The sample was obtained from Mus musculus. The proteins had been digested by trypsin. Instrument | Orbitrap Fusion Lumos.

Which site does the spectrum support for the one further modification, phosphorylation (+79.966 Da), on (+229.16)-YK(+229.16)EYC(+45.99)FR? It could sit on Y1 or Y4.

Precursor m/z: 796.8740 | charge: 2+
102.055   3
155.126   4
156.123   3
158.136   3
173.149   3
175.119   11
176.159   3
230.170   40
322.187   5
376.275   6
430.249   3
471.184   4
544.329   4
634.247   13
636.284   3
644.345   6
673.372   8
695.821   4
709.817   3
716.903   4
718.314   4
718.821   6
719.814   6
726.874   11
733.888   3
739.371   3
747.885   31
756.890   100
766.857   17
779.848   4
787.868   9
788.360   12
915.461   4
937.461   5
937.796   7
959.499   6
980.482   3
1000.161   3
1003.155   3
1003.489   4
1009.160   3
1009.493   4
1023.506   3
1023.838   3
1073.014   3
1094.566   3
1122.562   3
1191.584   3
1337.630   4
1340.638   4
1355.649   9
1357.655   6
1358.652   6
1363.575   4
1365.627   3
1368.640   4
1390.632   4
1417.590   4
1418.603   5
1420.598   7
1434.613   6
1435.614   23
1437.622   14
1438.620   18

Y1 is the site: (+229.16)-Y(+79.97)K(+229.16)EYC(+45.99)FR. Agreement with y4 at 634.247 and b3 at 959.499 is found for Y1 but not for Y4.

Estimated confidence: firm
Annotated peaks:
102.055,immonium E
175.119,y1
230.170,cleaved tag
322.187,y2
471.184,y3
634.247,y4
636.284,b5++
709.817,b6++
747.885,precursor-H3PO4++
787.868,precursor-H2O++
788.360,precursor-NH3++
959.499,b3
1094.566,a4
1122.562,b4